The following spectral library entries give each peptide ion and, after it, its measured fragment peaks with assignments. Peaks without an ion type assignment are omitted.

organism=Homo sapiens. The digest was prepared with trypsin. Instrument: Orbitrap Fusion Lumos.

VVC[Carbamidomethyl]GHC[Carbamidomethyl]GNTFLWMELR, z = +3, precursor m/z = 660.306
BEGIN PEAKS
* 159.090:21 Imm-W
* 171.148:32 a2
* 175.117:16 y1
* 199.142:11 b2
* 271.175:4 y2-NH3
* 272.173:3 internal-LW-CO
* 288.201:27 y2
* 300.168:5 internal-LW
* 355.117:8 internal-C[Carbamidomethyl]GH
* 359.172:8 b3
* 417.244:15 y3
* 484.196:7 b9-H2O++
* 493.202:7 b9++
* 515.145:3 internal-C[Carbamidomethyl]GHC[Carbamidomethyl]
* 525.257:4 a5
* 531.262:3 y4-NH3
* 548.284:49 y4
* 553.247:6 b5
* 713.280:5 b6
* 717.340:3 y5-NH3
* 734.363:100 y5
* 782.368:4 y12++
* 847.447:60 y6
* 882.380:4 y14-NH3++
* 884.348:10 b8
* 890.889:9 y14++
* 940.420:4 y15++
* 967.384:21 b9-H2O
* 985.396:19 b9
* 994.514:14 y7
* 1095.566:5 y8
* 1104.464:4 a10
* 1114.453:8 b10-H2O
* 1132.470:11 b10
* 1245.545:10 b11
* 1266.630:8 y10
* 1426.660:10 y11
END PEAKS
Confidence: 0.99

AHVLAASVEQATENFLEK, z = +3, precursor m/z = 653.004
BEGIN PEAKS
* 209.103:40 b2
* 229.118:9 internal-VE
* 231.097:6 internal-TE
* 240.097:32 internal-EQ-H2O
* 258.108:13 internal-EQ
* 258.144:15 y2-H2O
* 276.155:18 y2
* 308.171:51 b3
* 316.680:7 b7-H2O++
* 345.142:8 internal-TEN
* 366.212:14 b8-H2O++
* 389.239:21 y3
* 421.256:25 b4
* 439.740:9 b9++
* 492.208:8 internal-TENF
* 492.293:45 b5
* 531.265:13 y9-H2O++
* 535.333:6 a6
* 536.310:16 y4
* 563.330:56 b6
* 622.368:5 a7
* 632.351:88 b7-H2O
* 650.358:100 b7
* 731.419:64 b8-H2O
* 749.429:25 b8
* 761.382:5 y6-H2O
* 779.392:42 y6
* 878.472:32 b9
* 880.440:97 y7
* 933.464:18 y8-H2O
* 951.477:82 y8
* 1006.524:8 b10
* 1061.525:7 y9-H2O
* 1062.511:28 y9-NH3
* 1079.536:24 y9
* 1190.561:10 y10-H2O
* 1191.566:11 y10-H2O 13C
* 1208.576:18 y10
END PEAKS
Confidence: 0.98

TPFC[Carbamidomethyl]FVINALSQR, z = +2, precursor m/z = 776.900
BEGIN PEAKS
* 171.113:35 a2
* 688.373:72 y6
* 801.453:100 y7
* 900.525:55 y8
* 901.527:60 y8 13C
* 1047.592:48 y9
* 1207.632:76 y10
* 1354.691:39 y11
END PEAKS
Confidence: 0.99

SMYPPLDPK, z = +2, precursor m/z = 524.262
BEGIN PEAKS
* 129.102:27 y1-H2O
* 130.086:6 y1-NH3
* 136.075:93 Imm-Y
* 147.112:16 y1
* 191.084:62 a2
* 219.079:35 b2
* 226.155:6 y2-H2O
* 244.165:60 y2
* 326.170:9 internal-PLD
* 333.694:6 y6++
* 382.143:6 b3
* 423.224:74 internal-PPLD
* 569.328:27 y5
* 648.370:7 y6-H2O
* 666.381:100 y6
* 829.442:28 y7
END PEAKS
Confidence: 0.99